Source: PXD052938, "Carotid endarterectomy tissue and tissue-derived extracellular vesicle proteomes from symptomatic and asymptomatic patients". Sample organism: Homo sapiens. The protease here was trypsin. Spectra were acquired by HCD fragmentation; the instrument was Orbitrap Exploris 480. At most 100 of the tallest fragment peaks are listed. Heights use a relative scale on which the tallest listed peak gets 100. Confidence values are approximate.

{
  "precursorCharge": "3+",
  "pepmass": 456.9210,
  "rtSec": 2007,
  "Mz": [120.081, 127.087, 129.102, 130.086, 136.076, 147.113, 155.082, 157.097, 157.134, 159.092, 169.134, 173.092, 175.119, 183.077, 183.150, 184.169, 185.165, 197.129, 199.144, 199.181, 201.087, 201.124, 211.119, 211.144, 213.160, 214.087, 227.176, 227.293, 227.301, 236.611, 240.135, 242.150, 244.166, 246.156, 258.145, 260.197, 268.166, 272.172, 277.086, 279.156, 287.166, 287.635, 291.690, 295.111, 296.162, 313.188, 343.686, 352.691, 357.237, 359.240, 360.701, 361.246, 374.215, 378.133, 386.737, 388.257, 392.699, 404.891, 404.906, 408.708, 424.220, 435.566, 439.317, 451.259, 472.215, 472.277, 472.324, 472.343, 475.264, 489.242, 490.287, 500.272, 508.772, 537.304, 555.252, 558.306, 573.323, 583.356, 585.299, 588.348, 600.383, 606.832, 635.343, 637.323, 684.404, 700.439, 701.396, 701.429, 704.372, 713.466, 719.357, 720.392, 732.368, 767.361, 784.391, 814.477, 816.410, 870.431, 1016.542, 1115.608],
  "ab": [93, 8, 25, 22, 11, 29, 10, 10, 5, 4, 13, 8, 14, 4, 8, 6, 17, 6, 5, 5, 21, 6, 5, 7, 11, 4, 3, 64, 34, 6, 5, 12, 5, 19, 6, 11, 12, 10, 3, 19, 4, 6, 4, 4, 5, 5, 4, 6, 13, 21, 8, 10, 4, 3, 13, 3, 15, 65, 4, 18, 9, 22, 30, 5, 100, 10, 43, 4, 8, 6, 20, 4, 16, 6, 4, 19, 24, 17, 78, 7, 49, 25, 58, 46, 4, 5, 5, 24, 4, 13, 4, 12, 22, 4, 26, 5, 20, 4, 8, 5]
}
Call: VGPVDEVRELQK (99%)
Mass error: +0.2 ppm | Explained intensity: 20% | Backbone bonds with an ion: 8 of 11 | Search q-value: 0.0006 | Peptide ends: one end was not made by the enzyme | Residues the ladder does not order: V7-E9, L10-Q11
Peak annotations:
m/z 129.102: a(2)+
m/z 130.086: y(1)-NH3+
m/z 147.113: y(1)+
m/z 157.097: b(2)+
m/z 258.145: y(2)-NH3+
m/z 386.737: y(6)++
m/z 388.257: y(3)+
m/z 404.891: y(10)+++
m/z 451.259: y(7)++
m/z 500.272: y(4)-NH3+
m/z 508.772: y(8)++
m/z 558.306: y(9)++
m/z 606.832: y(10)++
m/z 635.343: y(11)++
m/z 1016.542: y(8)+
m/z 1115.608: y(9)+